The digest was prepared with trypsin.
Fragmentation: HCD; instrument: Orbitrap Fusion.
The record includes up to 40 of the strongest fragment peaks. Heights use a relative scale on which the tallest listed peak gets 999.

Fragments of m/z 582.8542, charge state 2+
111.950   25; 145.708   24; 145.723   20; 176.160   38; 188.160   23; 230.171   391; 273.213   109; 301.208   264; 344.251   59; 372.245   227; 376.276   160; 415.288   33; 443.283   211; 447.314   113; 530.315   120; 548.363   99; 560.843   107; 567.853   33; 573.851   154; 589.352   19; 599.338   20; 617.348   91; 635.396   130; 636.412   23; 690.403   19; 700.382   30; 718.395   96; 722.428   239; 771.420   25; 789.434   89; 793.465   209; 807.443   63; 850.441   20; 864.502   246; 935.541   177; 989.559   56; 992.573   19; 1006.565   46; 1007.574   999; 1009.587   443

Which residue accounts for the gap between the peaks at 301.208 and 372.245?
Gap: 71.037 | Match: alanine (A) | Residue mass: 71.037

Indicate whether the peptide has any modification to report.
Yes. Present: a TMT 6/10/11-plex tag on the N-terminus and a TMT 6/10/11-plex tag on K8.

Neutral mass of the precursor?
Multiplying (m/z − 1.00728) by 2 gives a neutral mass of 1163.694 Da.

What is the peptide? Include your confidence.
[TMT6plex]-AAASSTAK[TMT6plex]
Probability correct: 99%

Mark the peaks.
ion	m/z
y1	376.276
y2	447.314
y3	548.363
y4	635.396
y5	722.428
y6	793.465
y7	864.502
b1	301.208
b2	372.245
b3	443.283
b4	530.315
b5	617.348
b6	718.395
b7	789.434
b5-H2O	599.338
b6-H2O	700.382
b7-H2O	771.420
a1	273.213
a2	344.251
a3	415.288
a5	589.352
a6	690.403
prec-H2O^2	573.851
intact tag	230.171

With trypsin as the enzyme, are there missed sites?
None.